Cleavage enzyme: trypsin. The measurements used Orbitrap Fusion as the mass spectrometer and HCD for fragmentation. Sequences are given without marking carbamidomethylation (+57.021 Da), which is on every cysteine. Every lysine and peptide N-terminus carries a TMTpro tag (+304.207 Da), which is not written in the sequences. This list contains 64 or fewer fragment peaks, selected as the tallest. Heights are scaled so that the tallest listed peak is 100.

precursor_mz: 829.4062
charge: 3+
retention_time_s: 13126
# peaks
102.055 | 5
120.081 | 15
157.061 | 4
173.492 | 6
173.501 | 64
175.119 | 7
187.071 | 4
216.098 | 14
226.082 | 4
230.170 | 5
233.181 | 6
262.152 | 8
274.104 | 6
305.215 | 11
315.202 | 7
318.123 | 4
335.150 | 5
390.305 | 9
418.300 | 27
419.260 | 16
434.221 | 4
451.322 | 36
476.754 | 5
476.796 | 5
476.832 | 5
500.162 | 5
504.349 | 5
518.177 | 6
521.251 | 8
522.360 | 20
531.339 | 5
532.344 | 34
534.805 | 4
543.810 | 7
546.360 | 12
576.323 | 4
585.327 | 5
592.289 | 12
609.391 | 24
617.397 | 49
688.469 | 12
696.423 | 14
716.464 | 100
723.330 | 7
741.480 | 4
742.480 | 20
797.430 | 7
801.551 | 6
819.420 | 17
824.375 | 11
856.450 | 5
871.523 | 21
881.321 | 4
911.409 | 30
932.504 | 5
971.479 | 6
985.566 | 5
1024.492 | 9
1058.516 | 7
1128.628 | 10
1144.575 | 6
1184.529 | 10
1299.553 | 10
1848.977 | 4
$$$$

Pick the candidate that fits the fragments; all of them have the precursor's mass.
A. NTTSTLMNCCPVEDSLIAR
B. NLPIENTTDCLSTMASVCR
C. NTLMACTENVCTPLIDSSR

Choice B, NLPIENTTDCLSTMASVCR.

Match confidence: 0.99
What each peak is: 175.119 [y(1)], 335.150 [y(2)], 434.221 [y(3)], 521.251 [y(4)], 592.289 [y(5)], 723.330 [y(6)], 824.375 [y(7)], 911.409 [y(8)], 1024.492 [y(9)], 1184.529 [y(10)], 1299.553 [y(11)], 419.260 [b(1)], 532.344 [b(2)], 742.480 [b(4)], 871.523 [b(5)], 985.566 [b(6)], 318.123 [y(2)-NH3], 504.349 [a(2)], 102.055 [Imm-E], 305.215 [cleaved tag]